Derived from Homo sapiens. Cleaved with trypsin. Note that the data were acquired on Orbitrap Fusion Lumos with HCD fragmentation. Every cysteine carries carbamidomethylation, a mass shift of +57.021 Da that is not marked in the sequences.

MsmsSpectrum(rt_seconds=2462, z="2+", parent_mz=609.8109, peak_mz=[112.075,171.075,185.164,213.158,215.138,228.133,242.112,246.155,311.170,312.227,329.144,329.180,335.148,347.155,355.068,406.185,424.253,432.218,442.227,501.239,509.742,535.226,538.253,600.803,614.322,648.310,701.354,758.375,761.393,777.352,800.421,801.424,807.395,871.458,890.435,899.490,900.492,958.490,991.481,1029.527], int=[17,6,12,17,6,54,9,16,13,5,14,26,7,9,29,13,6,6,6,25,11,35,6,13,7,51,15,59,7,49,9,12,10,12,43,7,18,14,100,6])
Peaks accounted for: 335.148 [y2 +CR], 406.185 [y3 +A], 535.226 [y4 +E], 648.310 [y5 +I], 777.352 [y6 +E], 890.435 [y7 +L], 991.481 [y8 +T], 228.133 [b2 +AK[+27.9949]], 329.180 [b3 +T], 311.170 [b3-H2O], 424.253 [b4-H2O], 600.803 [p-H2O^2], 215.138 [internal TL]
Call: AK[+27.9949]TLEIEACR (strong); or [+27.9949]-AKTLEIEACR (very weak)
PTMs: formylation on K2
Matched intensity: 53%
Bonds covered: 7 of 9
Observed mass: 1217.607 Da
Residues the ladder does not order: A1-K2, C9-R10